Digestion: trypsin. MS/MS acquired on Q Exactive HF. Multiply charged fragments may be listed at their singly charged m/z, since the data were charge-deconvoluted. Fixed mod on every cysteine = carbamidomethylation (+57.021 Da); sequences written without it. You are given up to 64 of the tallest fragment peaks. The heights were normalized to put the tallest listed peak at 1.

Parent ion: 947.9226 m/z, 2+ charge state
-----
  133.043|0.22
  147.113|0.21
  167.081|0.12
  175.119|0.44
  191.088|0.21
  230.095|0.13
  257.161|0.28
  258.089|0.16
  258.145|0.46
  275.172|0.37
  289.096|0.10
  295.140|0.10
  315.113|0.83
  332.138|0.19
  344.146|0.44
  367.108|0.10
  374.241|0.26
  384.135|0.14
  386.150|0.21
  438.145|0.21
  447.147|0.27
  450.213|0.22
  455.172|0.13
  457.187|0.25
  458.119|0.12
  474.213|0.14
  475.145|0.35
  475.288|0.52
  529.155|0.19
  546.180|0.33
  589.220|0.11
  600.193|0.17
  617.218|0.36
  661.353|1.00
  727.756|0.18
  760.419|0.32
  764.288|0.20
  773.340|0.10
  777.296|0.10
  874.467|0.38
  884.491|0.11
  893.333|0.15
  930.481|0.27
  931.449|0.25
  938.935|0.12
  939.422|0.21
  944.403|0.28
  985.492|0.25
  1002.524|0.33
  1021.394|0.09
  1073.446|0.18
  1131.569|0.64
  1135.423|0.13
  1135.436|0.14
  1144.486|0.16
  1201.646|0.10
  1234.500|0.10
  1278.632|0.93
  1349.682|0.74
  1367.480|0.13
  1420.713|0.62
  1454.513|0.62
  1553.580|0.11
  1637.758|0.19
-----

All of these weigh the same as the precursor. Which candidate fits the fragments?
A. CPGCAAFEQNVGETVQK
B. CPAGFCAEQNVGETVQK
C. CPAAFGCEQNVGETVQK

Candidate A.

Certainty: 0.99
Marked peaks:
661.353 y6
1278.632 y11
315.113 b3
1349.682 y12
1131.569 y10
1420.713 y13
475.288 y4
258.145 y2-NH3
874.467 y8
275.172 y2
617.218 b6
475.145 b4
546.180 b5
1002.524 y9
760.419 y7
257.161 y2-H2O
447.147 a4
374.241 y3
457.187 internal PGCAA
985.492 y9-NH3
133.043 a1
386.150 internal PGCA
939.422 precursor-NH3++
147.113 y1
764.288 b7
1637.758 y15
258.089 b2
893.333 b8
1135.436 b10
230.095 a2
938.935 precursor-H2O++
589.220 a6
1234.500 b11
289.096 internal GCA
1021.394 b9